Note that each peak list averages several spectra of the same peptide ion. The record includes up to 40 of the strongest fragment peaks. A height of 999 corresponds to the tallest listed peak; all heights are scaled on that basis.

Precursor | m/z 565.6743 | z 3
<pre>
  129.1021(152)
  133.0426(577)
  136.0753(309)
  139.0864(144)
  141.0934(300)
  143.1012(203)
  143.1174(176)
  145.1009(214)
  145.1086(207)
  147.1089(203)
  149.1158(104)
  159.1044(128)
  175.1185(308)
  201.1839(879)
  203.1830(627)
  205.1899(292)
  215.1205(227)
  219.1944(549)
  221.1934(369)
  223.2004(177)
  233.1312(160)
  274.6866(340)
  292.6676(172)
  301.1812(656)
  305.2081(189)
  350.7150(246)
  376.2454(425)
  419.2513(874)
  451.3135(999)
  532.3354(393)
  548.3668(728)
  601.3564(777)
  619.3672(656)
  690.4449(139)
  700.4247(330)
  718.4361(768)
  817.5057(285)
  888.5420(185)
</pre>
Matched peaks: 451.3135 -> y1, 548.3668 -> y2, 274.6866 -> y2 2+, 419.2513 -> b1, 532.3354 -> b2, 619.3672 -> b3, 718.4361 -> b4, 817.5057 -> b5, 888.5420 -> b6, 601.3564 -> b3-H2O, 700.4247 -> b4-H2O, 690.4449 -> a4, 133.0426 -> Imm-C(cam), 305.2081 -> cleaved tag
Suggested sequence: [iTRAQ8plex]-NISVVAVC[Carbamidomethyl]PK[iTRAQ8plex] (confidence 0.99)
Elemental formula: C61[13C]14H131N19[15N]2O20S | Theoretical neutral mass: 1694.0010 Da | Bonds covered: 8 of 9 | Protein match: Ketol-acid reductoisomerase, chloroplastic (At3g58610, Q05758) | Protein's organism: Arabidopsis thaliana

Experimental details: The sample material stems from Arabidopsis thaliana. The peptide ions were fragmented by HCD.